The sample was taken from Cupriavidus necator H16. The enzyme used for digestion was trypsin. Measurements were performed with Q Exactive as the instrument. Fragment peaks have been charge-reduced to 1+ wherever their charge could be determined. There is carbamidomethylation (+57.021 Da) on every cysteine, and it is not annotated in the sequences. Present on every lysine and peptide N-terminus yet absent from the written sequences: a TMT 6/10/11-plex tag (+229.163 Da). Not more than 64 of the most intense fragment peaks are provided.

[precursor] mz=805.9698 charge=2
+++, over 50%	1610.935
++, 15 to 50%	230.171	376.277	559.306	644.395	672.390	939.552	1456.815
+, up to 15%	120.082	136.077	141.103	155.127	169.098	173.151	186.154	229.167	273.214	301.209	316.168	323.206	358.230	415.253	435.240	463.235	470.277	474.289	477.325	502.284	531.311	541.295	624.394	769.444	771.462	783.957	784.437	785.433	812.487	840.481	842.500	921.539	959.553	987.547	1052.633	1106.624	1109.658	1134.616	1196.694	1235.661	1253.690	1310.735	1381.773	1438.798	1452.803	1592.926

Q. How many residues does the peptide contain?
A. It has 12 residues.

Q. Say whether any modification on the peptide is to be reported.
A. No, there is none to report.

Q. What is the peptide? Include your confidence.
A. AGGSGIPAFFTK
ID confidence: firm, 99%
Could also be: none in contention

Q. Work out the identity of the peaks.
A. immonium F at 120.082, int PA-CO at 141.103, int PA at 169.098, tag ion at 230.171, a1 at 273.214, b1 at 301.209, int PAF at 316.168, b2 at 358.230, y1 at 376.277, b3 at 415.253, int PAFF at 463.235, y6 2+ at 470.277, a4 at 474.289, y2 at 477.325, b4 at 502.284, a5 at 531.311, b5-H2O at 541.295, b5 at 559.306, y3 at 624.394, a6 at 644.395, b6 at 672.390, b7 at 769.444, y4 at 771.462, a8 at 812.487, b8 at 840.481, y5 at 842.500, y6-H2O at 921.539, y6 at 939.552, a9 at 959.553, b9 at 987.547, y7 at 1052.633, a10 at 1106.624, y8 at 1109.658, b10 at 1134.616, y9 at 1196.694, b11 at 1235.661, y11 at 1310.735, parent at 1610.935

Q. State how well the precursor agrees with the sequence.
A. The computed m/z is 805.9690; the error is therefore +1.0 ppm.